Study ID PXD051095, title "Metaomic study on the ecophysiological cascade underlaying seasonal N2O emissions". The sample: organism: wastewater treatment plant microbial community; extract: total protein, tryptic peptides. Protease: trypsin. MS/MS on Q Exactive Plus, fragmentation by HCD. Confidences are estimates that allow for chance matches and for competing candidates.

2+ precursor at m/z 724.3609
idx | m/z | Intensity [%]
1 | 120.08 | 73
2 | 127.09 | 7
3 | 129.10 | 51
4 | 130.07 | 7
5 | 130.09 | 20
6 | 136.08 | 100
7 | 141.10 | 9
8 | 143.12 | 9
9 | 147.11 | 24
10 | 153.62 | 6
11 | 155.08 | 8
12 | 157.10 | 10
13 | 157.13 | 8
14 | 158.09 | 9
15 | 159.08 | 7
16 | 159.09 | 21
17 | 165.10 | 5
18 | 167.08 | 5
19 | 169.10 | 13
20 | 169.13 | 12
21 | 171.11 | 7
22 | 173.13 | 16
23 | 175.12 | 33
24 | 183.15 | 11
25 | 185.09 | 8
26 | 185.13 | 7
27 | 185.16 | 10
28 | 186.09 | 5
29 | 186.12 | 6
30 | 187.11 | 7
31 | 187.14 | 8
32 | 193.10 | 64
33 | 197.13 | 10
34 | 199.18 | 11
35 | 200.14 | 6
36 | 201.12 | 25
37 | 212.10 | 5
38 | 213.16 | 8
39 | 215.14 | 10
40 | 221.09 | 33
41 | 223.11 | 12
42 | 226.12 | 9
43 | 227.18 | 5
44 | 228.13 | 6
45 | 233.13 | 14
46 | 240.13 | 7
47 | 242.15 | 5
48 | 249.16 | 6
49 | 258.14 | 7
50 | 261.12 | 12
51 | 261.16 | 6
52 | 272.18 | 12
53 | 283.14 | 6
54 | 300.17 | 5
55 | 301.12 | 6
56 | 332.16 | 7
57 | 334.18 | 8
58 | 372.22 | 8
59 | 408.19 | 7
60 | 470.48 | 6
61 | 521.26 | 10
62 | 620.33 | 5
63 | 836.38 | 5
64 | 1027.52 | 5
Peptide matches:
1) GYLSPYFVSSAEK (prob. 0.99)
Chemical formula: C68H98N14O21
Theoretical neutral mass: 1446.7031 Da
Mass error: +2.9 ppm
Intensity explained: 46%
Backbone bonds with an ion: 5 of 12
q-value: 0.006
Residues the ladder does not order: G1-Y2, S4-F7, S9-E12
Fragment matches:
m/z 120.08: imm(F)
m/z 129.10: y1-H2O
m/z 130.09: y1-NH3
m/z 136.08: imm(Y)
m/z 147.11: y1
m/z 193.10: a2
m/z 221.09: b2
m/z 258.14: y2-H2O
m/z 334.18: b3
m/z 408.19: int PYF
m/z 521.26: y5
m/z 620.33: y6